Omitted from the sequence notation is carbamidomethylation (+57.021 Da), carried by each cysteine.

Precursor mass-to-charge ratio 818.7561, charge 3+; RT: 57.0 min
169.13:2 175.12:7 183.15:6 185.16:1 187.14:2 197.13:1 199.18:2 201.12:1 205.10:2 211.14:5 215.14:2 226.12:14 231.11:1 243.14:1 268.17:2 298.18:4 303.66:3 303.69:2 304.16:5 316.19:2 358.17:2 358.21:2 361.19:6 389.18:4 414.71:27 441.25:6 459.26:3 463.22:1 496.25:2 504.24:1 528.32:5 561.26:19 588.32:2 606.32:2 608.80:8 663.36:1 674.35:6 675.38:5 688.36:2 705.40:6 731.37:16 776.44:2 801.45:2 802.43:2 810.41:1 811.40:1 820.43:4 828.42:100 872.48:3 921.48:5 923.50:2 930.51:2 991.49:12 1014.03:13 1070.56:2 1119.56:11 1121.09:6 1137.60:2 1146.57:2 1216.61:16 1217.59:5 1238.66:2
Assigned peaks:
175.12: y1 +R
304.16: y2 +E
504.24: y4 +AE
561.26: y5 +G
674.35: y6 +I
731.37: y7 +G
828.42: y8 +P
414.71: y8²⁺
991.49: y9 +Y
496.25: y9²⁺
1119.56: y11 +GA
1216.61: y12 +P
608.80: y12²⁺
205.10: b2 +FG
528.32: b5 +LPI
675.38: b6 +F
776.44: b7 +T
923.50: b8 +F
1137.60: b10 +VD
1238.66: b11 +T
810.41: y8-H2O
811.40: y8-NH3
183.15: internal-LP-CO
211.14: internal-LP
226.12: internal-PGA
268.17: internal-GLP
358.21: internal-PIF
389.18: internal-PGAY
459.26: internal-PIFT
463.22: internal-TFVD
705.40: internal-PIFTFV
Putative peptide: FGLPIFTFVDTPGAYPGIGAEER
Match probability: 0.99
Mods: none; Precursor error: +8.0 ppm; Observed mass: 2453.246 Da; Order taken from the database: F1-G2, L3-I5, V9-D10, G13-A14, A20-E21

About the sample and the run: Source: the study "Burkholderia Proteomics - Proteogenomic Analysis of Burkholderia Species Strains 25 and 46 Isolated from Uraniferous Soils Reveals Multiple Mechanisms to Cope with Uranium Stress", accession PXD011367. Species sampled: Burkholderia sp. H5.7(2011). Experimental condition: strain: SRS-46; genome: SAMN08567954; material: cells; treatment: untreated (no uranium); dose: 0 µM uranium; time: 1 day; medium: 4 M medium with 0.04% yeast extract. Cleavage enzyme: trypsin. MS used: Q Exactive.